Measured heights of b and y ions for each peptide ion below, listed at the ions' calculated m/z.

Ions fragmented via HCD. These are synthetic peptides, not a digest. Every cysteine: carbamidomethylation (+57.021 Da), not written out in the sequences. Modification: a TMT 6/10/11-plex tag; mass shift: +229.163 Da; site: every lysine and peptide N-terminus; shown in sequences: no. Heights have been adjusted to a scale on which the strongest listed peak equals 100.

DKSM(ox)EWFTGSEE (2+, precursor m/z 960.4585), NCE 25
886.9319,100 b11^2+
750.3839,63 b8^2+
822.4106,47 b10^2+
699.8600,46 b7^2+
778.8946,30 b9^2+
345.1971,23 b1
626.3258,21 b6^2+
522.2042,20 y5
1251.6444,16 b6
1398.7128,15 b7
669.2726,13 y6
1065.5651,13 b5
1575.7198,10 y11
936.5225,4 b4
364.1351,3 y3
421.1565,3 y4
702.4550,3 b2
789.4871,3 b3
1499.7605,3 b8
277.1030,2 y2
984.3945,2 y8
1643.8140,1 b10

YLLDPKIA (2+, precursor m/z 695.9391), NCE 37
657.4497,100 y4
734.4286,74 b4
393.2336,26 b1
506.3176,18 b2
594.8733,12 b6^2+
619.4017,11 b3
651.4153,8 b7^2+
772.4766,6 y5
560.3969,4 y3
885.5607,4 y6
998.6448,4 y7

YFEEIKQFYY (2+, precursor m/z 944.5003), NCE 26
853.9633,100 b9^2+
772.4317,88 b8^2+
698.8975,41 b7^2+
634.8682,23 b6^2+
1495.7671,21 y9
977.5294,19 y5
393.2336,16 b1
798.3871,14 b4
911.4712,14 b5
1219.6560,14 y7
1090.6134,13 y6
669.3445,11 b3
1348.6986,10 y8
1268.7291,7 b6
540.3019,6 b2